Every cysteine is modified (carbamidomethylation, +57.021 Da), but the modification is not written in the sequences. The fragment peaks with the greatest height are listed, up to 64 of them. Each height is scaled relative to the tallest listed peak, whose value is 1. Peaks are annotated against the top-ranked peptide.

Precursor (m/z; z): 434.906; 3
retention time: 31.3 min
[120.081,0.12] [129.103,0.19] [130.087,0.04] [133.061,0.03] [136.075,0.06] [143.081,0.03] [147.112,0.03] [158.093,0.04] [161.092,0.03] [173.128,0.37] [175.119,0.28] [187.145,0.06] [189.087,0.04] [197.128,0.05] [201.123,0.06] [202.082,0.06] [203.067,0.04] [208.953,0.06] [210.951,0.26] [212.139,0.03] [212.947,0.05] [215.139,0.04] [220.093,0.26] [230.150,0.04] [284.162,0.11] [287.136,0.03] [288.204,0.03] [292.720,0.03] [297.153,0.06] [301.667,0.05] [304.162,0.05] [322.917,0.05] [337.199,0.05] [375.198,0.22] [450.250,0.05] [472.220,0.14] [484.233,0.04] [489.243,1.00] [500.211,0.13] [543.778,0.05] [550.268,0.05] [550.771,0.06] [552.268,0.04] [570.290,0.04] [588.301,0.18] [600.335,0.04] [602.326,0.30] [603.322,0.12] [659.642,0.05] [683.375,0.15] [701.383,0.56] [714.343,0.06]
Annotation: 175.119 y(1); 304.162 y(2); 375.198 y(3); 489.243 y(4); 602.326 y(5); 301.667 y(5)²⁺; 230.150 b(2); 588.301 b(6); 701.383 b(7); 158.093 y(1)-NH3; 287.136 y(2)-NH3; 472.220 y(4)-NH3; 212.139 b(2)-H2O; 570.290 b(6)-H2O; 683.375 b(7)-H2O
Assignment: TKETAGLINAER (high)
Formula: C54H95N17O20 | Backbone bonds with an ion: 7 of 11 | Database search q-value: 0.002 | Precursor neutral mass: 1301.696 Da | Order not fixed by the main ion series: T1-K2, E3-G6

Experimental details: The digesting enzyme was trypsin. The mass spectrometer used was Q Exactive, with HCD as the fragmentation method.